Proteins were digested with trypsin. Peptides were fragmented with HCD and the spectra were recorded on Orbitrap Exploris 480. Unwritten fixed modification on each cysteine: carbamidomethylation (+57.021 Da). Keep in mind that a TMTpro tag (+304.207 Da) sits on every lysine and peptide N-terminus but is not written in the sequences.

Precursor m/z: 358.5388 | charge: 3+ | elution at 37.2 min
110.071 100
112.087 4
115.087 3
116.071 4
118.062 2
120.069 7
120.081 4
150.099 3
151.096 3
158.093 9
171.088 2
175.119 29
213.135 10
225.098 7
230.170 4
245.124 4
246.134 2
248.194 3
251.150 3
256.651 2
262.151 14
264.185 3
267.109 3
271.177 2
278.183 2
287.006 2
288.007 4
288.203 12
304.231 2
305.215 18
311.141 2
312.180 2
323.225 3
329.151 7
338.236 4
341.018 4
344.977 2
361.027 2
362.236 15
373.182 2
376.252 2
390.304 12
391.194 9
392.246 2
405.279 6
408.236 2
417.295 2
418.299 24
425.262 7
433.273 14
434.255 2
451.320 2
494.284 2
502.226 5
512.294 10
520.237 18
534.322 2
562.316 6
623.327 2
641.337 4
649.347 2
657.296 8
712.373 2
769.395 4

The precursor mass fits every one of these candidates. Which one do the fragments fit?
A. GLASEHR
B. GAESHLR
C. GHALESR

B, sequence GAESHLR.

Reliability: almost certain
What each peak is: imm(H) at 110.07, imm(R-NH3) at 112.09, y(1)-NH3+ at 158.09, y(1)+ at 175.12, y(3)++ at 213.14, SH internal at 225.10, HL internal at 251.15, y(4)++ at 256.65, y(2)-NH3+ at 271.18, y(2)+ at 288.20, tag ion at 305.22, b(1)+ at 362.24, a(2)+ at 405.28, y(3)-NH3+ at 408.24, y(3)+ at 425.26, b(2)+ at 433.27, y(4)-H2O+ at 494.28, y(4)+ at 512.29, a(3)+ at 534.32, b(3)+ at 562.32, y(5)-H2O+ at 623.33, y(5)+ at 641.34, b(4)+ at 649.35, y(6)+ at 712.37